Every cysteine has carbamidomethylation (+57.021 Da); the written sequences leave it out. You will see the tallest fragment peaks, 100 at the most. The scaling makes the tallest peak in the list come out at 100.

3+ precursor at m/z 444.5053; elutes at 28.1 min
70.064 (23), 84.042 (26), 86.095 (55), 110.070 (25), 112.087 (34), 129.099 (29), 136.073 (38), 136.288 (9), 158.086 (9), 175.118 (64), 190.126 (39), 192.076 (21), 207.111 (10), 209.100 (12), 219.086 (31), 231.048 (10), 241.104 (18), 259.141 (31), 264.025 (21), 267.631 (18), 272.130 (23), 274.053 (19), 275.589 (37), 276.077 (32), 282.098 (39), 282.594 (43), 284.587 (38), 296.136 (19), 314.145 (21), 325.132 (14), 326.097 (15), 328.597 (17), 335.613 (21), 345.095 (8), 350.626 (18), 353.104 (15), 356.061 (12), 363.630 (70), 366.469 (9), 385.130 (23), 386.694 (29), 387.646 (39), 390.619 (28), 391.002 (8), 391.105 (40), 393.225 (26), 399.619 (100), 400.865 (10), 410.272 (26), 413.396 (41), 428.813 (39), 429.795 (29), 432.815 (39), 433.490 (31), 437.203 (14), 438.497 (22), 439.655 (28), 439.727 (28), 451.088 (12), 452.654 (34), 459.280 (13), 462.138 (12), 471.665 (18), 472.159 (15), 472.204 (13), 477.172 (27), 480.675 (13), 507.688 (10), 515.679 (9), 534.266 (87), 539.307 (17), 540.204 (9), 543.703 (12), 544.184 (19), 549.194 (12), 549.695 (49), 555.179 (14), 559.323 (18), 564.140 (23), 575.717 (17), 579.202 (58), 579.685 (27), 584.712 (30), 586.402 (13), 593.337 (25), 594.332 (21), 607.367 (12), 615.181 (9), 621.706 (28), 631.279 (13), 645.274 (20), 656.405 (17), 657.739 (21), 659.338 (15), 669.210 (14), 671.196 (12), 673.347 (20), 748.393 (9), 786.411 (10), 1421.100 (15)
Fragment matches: 175.118 -> y1 +R, 534.266 -> y4 +PFD, 387.646 -> y6^2 +SD[+37.9469], 480.675 -> y8^2 +GE, 549.194 -> y9^2 +H, 366.469 -> y9^3, 584.712 -> y10^2 +A, 645.274 -> b6, 399.619 -> b7^2 +D[+37.9469], 579.202 -> b10^2 +PFD, 272.130 -> y2-H2O, 335.613 -> y5-NH3^2, 471.665 -> y8-H2O^2, 472.159 -> y8-NH3^2, 540.204 -> y9-H2O^2, 575.717 -> y10-H2O^2, 390.619 -> b7-H2O^2, 207.111 -> a2, 438.497 -> prec-H2O^3, 70.064 -> immonium P, 110.070 -> immonium H, 112.087 -> immonium R-NH3, 136.073 -> immonium Y
Best hit: YAHGESDPFDR with a calcium ion in place of two protons (+37.947 Da) (unlocalised) 90%
Source protein: 4Fe-4S dicluster domain-containing protein (hdrD, I3R150)
Residues: 47-57

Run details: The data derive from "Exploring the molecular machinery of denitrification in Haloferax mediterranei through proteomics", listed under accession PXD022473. The sample comes from Haloferax mediterranei ATCC 33500. Sample conditions: strain: R-4 (ATCC 33500); material: membrane fraction (detergent micelles); genotype: wild type; treatment: anaerobic with 50 mM nitrate (denitrifying); time: 6 days anaerobic incubation; medium: 20% salt water with 0.5% yeast extract; extract: Triton X-100 solubilised membrane proteins; method: reversed-phase peptide LC, positive ESI QTOF, Auto MS/MS. Proteins were proteolysed with trypsin. Fragmentation used: CID.